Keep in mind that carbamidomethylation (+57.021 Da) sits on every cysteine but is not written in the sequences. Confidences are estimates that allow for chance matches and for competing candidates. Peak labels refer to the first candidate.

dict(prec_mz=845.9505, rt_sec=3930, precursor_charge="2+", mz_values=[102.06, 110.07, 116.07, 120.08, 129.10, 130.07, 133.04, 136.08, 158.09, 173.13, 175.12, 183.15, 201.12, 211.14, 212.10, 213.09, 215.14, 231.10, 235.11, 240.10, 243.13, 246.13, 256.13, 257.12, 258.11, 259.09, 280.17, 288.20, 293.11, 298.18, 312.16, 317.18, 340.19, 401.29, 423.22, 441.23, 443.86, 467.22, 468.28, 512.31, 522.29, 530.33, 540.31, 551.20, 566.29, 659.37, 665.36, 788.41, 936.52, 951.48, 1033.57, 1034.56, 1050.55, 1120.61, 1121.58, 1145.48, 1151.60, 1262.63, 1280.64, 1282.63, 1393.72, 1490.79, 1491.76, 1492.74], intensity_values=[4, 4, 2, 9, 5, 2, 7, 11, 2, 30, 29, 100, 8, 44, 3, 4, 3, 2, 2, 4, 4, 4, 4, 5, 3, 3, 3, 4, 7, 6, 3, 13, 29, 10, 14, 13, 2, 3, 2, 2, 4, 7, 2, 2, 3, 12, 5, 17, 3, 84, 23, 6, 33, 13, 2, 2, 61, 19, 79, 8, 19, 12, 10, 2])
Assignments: 175.12: y1 | 288.20: y2 | 401.29: y3 | 530.33: y4 | 659.37: y5 | 788.41: y6 | 951.48: y7 | 1050.55: y8 | 1151.60: y9 | 1280.64: y10 | 1393.72: y11 | 1490.79: y12 | 201.12: b2 | 298.18: b3 | 540.31: b5 | 158.09: y1-NH3 | 1262.63: y10-H2O | 280.17: b3-H2O | 522.29: b5-H2O | 173.13: a2 | 512.31: a5 | 183.15: int(LP-CO) | 211.14: int(LP) | 213.09: int(ET-H2O) | 215.14: int(IE-CO) | 231.10: int(ET) | 243.13: int(IE) | 259.09: int(EE) | 293.11: int(YE) | 340.19: int(PIE) | 441.23: int(PIET) | 551.20: int(YEEE) | 102.06: imm E | 136.08: imm Y
Candidates:
1) SLPIETVYEEELIR (0.99)
Elemental formula: C76H123N17O26 | Monoisotopic mass: 1689.8825 Da | Precursor mass error: +2.3 ppm | Share of listed intensity explained: 80% | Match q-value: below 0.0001 | Protein: Uncharacterized protein (HMPREF9195_01478, A0AA87NQQ0) | Location: 77-90 | Neutral mass: 1689.886 Da
Probable second peptide in the scan: EQWNDGSNTLCISPGTIVVYER, 3+, precursor 846.74. Ions: 258.11: b2 | 566.29: y4 | 665.36: y5 | 936.52: y8 | 1033.57: y9 | 1120.61: y10

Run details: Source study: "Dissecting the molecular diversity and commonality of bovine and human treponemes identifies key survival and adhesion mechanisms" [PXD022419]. Sample conditions: material: cell pellet. Proteolysis: trypsin. Mass spectrometer used: Q Exactive.